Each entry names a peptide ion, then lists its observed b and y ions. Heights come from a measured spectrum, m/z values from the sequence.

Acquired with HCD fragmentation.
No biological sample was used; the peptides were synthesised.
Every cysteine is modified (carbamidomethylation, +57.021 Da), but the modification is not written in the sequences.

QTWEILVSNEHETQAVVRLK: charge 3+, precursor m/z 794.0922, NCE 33
147.113[167] y1
230.114[250] b2
685.472[167] y6
755.902[583] y13(2+)
805.436[833] y14(2+)
813.531[167] y7
861.979[1000] y15(2+)
914.578[333] y8
918.521[500] y16(2+)
983.042[333] y17(2+)
1043.621[250] y9
1076.081[333] y18(2+)
1180.680[167] y10

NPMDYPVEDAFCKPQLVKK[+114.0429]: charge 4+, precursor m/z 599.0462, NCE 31
212.103[90] b2
261.156[110] y1
343.143[50] b3
389.251[240] y2
421.241[60] y9(3+)
458.170[210] b4
477.808[100] y7(2+)
488.319[90] y3
557.824[350] y8(2+)
621.234[1000] b5
631.358[570] y9(2+)
666.876[320] y10(2+)
718.286[120] b6
724.390[590] y11(2+)
788.911[800] y12(2+)
817.355[210] b7
826.515[550] y6
838.445[160] y13(2+)
954.609[80] y7

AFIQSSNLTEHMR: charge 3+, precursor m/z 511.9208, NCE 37
175.119[270] y1
219.113[530] b2
222.113[40] y3(2+)
306.159[240] y2
332.197[40] b3
337.158[50] y5(2+)
393.700[70] y6(2+)
443.218[490] y3
450.721[40] y7(2+)
494.237[90] y8(2+)
537.753[100] y9(2+)
572.261[430] y4
601.783[30] y10(2+)
658.325[20] y11(2+)
673.309[1000] y5
786.393[330] y6
900.436[230] y7
987.468[310] y8
1074.500[510] y9
1202.558[40] y10

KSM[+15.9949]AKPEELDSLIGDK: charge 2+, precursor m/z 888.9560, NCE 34
147.113[220] y1
216.134[50] b2
262.140[160] y2
319.161[650] y3
363.170[40] b3
432.245[400] y4
434.207[120] b4
545.329[100] y5
562.302[270] b5
573.279[30] b10(2+)
608.309[80] y11(2+)
616.795[80] b11(2+)
632.361[320] y6
659.354[110] b6
672.356[40] y12(2+)
673.337[50] b12(2+)
747.388[100] y7
781.393[40] y14(2+)
788.397[30] b7
824.909[70] y15(2+)
860.472[100] y8
917.440[40] b8
989.515[110] y9
1030.524[30] b9
1215.610[1000] y11
1232.583[30] b11
1343.705[100] y12
1345.667[40] b12
1414.742[60] y13
1458.751[40] b13

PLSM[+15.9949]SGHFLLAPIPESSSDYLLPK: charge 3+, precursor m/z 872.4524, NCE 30
147.113[80] y1
211.144[190] b2
244.166[500] y2
298.176[30] b3
357.250[40] y3
363.666[220] b7(2+)
437.200[750] b8(2+)
470.334[40] y4
493.742[1000] b9(2+)
550.284[580] b10(2+)
585.802[380] b11(2+)
618.311[730] y11(2+)
633.397[90] y5
634.329[200] b12(2+)
674.853[20] y12(2+)
690.871[30] b13(2+)
723.380[30] y13(2+)
726.324[200] b7
835.456[40] y7
873.392[290] b8
922.488[150] y8
986.476[250] b9
1009.520[290] y9
1099.560[240] b10
1138.563[130] y10
1170.598[600] b11
1186.596[70] b22(2+)
1235.615[900] y11
1348.699[30] y12
1380.734[170] b13
1445.752[200] y13
1516.789[30] y14

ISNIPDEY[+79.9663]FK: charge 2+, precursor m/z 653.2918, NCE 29
201.123[50] b2
315.166[280] b3
428.250[60] b4
439.670[50] y6(2+)
537.211[30] y3
666.253[60] y4
781.280[40] y5
878.333[1000] y6
991.417[50] y7
1105.460[60] y8
1192.492[70] y9